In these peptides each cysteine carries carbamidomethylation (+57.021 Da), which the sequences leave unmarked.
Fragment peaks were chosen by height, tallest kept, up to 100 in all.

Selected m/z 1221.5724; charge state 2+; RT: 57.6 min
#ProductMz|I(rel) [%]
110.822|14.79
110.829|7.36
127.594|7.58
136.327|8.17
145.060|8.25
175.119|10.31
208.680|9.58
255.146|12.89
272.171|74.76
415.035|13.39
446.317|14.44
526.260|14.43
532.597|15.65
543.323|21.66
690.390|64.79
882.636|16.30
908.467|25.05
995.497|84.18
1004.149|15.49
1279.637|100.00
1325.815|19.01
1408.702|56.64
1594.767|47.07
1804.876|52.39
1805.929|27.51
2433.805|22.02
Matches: {"TSSGSMSPLWEGNLSSMFGTLPR": "90%"}
Mods: none | Chemical formula: C105H164N28O35S2 | Calculated mass: 2441.1355 Da | Error: -2.2 ppm | Matched intensity: 73% | Protein's organism: Homo sapiens | Measured neutral mass: 2441.130 Da | Residues the ladder does not order: T1-S7, P8-L9, G12-L14, S16-M17, G19-L21
Annotated peaks:
internal SG	145.060
y1	175.119
y2-NH3	255.146
y2	272.171
y5	543.323
y6	690.390
y8	908.467
y9	995.497
y12	1279.637
y13	1408.702
y14	1594.767
y16	1804.876

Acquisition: The sample was obtained from Homo sapiens. These are HCD spectra.